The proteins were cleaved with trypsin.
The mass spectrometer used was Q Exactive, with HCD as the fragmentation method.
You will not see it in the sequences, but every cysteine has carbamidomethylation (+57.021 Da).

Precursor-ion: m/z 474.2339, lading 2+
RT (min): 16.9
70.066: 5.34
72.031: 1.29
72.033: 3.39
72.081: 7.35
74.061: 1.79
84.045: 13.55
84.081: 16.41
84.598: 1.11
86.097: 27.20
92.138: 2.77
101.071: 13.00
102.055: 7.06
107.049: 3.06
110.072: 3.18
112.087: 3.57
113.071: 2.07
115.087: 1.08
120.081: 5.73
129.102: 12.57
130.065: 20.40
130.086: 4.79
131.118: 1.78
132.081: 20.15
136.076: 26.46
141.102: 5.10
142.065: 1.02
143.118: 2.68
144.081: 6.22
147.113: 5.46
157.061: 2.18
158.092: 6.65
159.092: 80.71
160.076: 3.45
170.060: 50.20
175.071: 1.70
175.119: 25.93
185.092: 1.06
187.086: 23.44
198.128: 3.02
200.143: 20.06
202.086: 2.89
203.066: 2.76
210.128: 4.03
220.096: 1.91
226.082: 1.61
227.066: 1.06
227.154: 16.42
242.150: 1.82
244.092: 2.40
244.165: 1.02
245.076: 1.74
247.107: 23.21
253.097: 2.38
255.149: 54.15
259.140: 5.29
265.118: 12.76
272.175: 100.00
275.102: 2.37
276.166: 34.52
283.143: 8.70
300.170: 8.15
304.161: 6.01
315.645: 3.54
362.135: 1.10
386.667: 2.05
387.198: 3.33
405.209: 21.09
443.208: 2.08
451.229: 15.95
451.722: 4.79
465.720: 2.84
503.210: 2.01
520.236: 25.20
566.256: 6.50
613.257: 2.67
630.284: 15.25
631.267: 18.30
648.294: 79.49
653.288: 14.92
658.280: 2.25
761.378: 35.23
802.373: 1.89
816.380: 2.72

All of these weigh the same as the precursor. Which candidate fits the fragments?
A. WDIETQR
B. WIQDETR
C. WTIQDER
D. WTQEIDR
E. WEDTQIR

B (WIQDETR). Number of matched b and y ions: 2 for A, 7 for B, 3 for C, 2 for D and 2 for E.

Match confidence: 99%
Explained peaks: 272.175 -> a(2); 159.092 -> imm. W; 648.294 -> y(5); 761.378 -> y(6); 276.166 -> y(2); 86.097 -> imm. L/I; 175.119 -> y(1); 520.236 -> y(4); 405.209 -> y(3); 631.267 -> y(5)-17; 630.284 -> y(5)-18; 84.045 -> imm. E-18; 101.071 -> imm. Q; 300.170 -> b(2); 102.055 -> imm. E; 158.092 -> y(1)-17; 259.140 -> y(2)-17; 112.087 -> imm. R-17; 315.645 -> y(5)-18^2+; 387.198 -> y(3)-18; 465.720 -> p-17^2+; 244.092 -> int QD; 503.210 -> y(4)-17; 242.150 -> int IQ; 74.061 -> imm. T; 245.076 -> int DE; 227.066 -> int DE-18